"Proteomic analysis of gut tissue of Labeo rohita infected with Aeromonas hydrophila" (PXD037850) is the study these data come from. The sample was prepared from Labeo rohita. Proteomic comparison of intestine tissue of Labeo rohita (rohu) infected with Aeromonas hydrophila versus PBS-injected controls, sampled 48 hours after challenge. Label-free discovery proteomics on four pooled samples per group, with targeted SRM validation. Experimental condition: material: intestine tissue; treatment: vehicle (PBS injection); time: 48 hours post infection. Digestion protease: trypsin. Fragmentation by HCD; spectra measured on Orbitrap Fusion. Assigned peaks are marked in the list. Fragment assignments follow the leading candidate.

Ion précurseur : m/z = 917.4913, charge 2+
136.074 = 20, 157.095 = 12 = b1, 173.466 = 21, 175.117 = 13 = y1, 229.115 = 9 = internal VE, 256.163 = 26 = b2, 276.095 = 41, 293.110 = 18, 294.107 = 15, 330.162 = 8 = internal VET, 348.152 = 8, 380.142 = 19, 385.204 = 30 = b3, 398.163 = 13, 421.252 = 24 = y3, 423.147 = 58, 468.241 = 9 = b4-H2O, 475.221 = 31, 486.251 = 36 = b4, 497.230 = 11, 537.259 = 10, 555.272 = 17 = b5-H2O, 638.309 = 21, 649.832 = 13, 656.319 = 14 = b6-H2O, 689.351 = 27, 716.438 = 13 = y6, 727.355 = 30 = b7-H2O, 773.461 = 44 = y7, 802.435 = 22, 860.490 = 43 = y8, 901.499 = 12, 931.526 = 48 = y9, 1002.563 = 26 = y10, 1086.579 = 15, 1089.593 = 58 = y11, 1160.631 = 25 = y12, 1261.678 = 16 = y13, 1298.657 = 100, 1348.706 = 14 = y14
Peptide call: [Carbamyl]-LVETSTASAASGPVVFVR, probability 0.90
Formula: C80H132N22O27; Monoisotopic mass: 1832.9632 Da; Explained intensity: 52%; Cleavages seen: 14 of 17; Taxon: Labeo rohita; Neutral mass: 1832.968 Da; Order not fixed by the main ion series: P13-V15, F16-V17